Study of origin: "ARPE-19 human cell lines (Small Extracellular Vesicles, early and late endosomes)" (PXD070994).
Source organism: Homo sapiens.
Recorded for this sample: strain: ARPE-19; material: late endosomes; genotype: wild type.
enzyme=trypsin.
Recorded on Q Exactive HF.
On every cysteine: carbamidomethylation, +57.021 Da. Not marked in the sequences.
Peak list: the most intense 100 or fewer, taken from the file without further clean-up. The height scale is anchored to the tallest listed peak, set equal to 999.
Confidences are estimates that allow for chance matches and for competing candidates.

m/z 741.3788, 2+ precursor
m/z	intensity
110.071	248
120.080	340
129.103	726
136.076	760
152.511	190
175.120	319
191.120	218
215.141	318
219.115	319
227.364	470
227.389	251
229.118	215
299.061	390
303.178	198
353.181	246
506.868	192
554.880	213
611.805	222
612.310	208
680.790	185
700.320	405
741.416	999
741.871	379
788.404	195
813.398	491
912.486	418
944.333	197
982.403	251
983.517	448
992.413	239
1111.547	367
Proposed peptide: ELQQAVLHMEQR
Conf.: near certain
Modified residues: none
Formula: C62H104N20O20S
Precursor error: -1.8 ppm
Share of listed intensity explained: 37%
Backbone bonds with an ion: 7 of 11
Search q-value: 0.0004
Source protein: Nucleobindin-1 (NUCB1, Q02818)
Order taken from the database: E1-Q3, H8-E10
Ion assignments: 110.071 (Imm-H), 175.120 (y1+), 215.141 (a2+), 303.178 (y2+), 353.181 (b3-H2O+), 611.805 (y10-NH3++), 612.310 (y10-NH3++ isotope), 700.320 (y5+), 813.398 (y6+), 912.486 (y7+), 983.517 (y8+), 1111.547 (y9+)